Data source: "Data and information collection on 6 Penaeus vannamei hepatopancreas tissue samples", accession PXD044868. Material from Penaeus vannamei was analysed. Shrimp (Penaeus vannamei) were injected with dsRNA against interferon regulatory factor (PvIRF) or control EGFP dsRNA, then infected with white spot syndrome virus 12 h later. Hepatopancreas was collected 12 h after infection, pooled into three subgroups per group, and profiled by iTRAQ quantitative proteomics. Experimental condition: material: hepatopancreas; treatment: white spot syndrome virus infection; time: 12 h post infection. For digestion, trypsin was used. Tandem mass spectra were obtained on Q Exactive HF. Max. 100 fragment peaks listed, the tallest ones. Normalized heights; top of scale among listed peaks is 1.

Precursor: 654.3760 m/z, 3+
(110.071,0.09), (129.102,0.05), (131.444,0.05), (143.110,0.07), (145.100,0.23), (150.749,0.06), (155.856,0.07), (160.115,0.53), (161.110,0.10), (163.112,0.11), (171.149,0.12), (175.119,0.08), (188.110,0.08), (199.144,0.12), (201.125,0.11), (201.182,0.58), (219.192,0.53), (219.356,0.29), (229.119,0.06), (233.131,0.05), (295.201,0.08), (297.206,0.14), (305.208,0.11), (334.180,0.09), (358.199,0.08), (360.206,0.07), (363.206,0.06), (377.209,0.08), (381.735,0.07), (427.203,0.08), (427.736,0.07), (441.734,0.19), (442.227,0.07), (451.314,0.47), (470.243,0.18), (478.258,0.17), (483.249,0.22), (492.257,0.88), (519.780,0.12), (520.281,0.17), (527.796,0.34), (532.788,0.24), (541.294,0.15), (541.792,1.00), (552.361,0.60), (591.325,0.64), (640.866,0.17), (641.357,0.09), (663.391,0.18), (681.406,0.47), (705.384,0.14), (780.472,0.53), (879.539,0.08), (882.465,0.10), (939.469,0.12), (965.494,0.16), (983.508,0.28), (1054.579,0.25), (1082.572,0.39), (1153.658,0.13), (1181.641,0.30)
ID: [+304.2054]-RYEETVVVETK[+304.2054], 99%
Modifications: an iTRAQ 8-plex tag on the N-terminus and an iTRAQ 8-plex tag on K11; Precursor error: -1.5 ppm; Bond coverage: 8 of 10; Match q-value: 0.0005; Source protein: Golgi-associated plant pathogenesis-related protein 1 (C7M84_010544, A0A423T3S5); Species: Penaeus vannamei; Observed mass: 1960.106 Da; Order not shown by the fragments: R1-E3
What each peak is: internal VV-CO = 171.149, internal VV = 199.144, internal TV = 201.125, internal VE = 229.119, b3++ = 377.209, y4-H2O++ = 381.735, b4++ = 441.734, y1 = 451.314, b5-H2O++ = 483.249, b5++ = 492.257, b6-H2O++ = 532.788, b6++ = 541.792, y2 = 552.361, b7++ = 591.325, b8++ = 640.866, y3-H2O = 663.391, y3 = 681.406, b9++ = 705.384, y4 = 780.472, y5 = 879.539, b4 = 882.465, b5-H2O = 965.494, b5 = 983.508, a6 = 1054.579, b6 = 1082.572, b7 = 1181.641